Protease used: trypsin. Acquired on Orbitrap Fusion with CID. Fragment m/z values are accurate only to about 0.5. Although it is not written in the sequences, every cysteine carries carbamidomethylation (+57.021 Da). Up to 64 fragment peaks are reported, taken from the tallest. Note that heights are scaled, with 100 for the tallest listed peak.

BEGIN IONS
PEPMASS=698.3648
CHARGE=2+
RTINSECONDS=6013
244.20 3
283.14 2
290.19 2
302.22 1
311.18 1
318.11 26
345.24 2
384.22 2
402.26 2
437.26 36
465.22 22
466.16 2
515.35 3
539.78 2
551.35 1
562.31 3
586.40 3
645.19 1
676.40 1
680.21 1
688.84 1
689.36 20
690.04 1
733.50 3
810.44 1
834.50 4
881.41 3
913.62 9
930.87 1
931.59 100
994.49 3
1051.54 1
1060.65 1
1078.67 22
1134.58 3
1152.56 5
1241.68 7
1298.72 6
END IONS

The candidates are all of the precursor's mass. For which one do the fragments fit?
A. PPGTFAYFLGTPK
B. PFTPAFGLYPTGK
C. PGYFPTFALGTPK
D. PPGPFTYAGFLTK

PGYFPTFALGTPK, candidate C.

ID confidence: 0.99
Ion assignments:
244.20 y2
345.24 y3
402.26 y4
515.35 y5
586.40 y6
733.50 y7
834.50 y8
931.59 y9
1078.67 y10
1241.68 y11
1298.72 y12
318.11 b3
465.22 b4
562.31 b5
810.44 b7
881.41 b8
994.49 b9
1051.54 b10
1152.56 b11
384.22 y4-H2O
913.62 y9-H2O
1060.65 y10-H2O
1134.58 b11-H2O
290.19 a3
437.26 a4
689.36 p-H2O^2
466.16 b4 M+1